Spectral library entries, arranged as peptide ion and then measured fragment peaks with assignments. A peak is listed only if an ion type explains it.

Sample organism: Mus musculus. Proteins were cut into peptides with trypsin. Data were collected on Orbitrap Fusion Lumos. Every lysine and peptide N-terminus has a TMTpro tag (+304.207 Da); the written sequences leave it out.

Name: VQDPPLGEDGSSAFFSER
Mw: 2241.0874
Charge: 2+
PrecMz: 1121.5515
productMz: [175.118, 305.213, 376.286, 404.281, 532.339, 538.258, 609.282, 647.366, 744.416, 756.362, 954.559, 987.449, 1102.476, 1113.040, 1231.515, 1255.649, 1288.541, 1401.620, 1498.684, 1577.718, 1595.728, 1821.783]
rel: [10, 8, 9, 22, 9, 3, 2, 66, 2, 2, 2, 34, 7, 2, 2, 2, 10, 5, 6, 12, 100, 2]
ann: ["y1", "whole tag", "a1", "b1", "b2", "y4", "int PPLGED", "b3", "b4", "y6", "b6", "y9", "y10", "p-NH3++", "y11", "b9", "y12", "y13", "y14", "y15-H2O", "y15", "y17-NH3"]
Match confidence: 99%